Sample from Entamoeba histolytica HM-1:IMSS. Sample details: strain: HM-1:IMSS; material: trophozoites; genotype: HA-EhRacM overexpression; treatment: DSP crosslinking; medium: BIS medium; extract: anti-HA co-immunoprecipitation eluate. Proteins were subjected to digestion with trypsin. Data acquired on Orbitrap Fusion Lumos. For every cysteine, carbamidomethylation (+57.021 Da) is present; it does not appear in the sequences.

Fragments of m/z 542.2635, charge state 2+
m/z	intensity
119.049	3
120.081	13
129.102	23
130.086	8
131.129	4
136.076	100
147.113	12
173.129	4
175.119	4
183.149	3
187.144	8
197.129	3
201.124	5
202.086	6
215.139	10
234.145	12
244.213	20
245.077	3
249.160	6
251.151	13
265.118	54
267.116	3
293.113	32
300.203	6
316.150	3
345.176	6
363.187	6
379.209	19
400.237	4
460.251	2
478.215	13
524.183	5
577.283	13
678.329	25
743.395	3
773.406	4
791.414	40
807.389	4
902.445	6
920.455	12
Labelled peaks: 129.102 = y1-H2O, 130.086 = y1-NH3, 136.076 = Imm-Y, 147.113 = y1, 173.129 = int TV-CO, 187.144 = int LT-CO, 197.129 = int LT-H2O, 201.124 = int TV, 215.139 = int LT, 234.145 = y2, 245.077 = int DE, 265.118 = a2, 293.113 = b2, 316.150 = int TVD, 345.176 = y3-H2O, 363.187 = y3, 478.215 = y4, 577.283 = y5, 678.329 = y6, 773.406 = y7-H2O, 791.414 = y7, 902.445 = y8-H2O, 920.455 = y8
Candidates: {"YELTVDESK": "confident"}
PTMs: none | Calculated mass: 1082.5132 Da | Error: -0.7 ppm | Bonds covered: 8 of 8 | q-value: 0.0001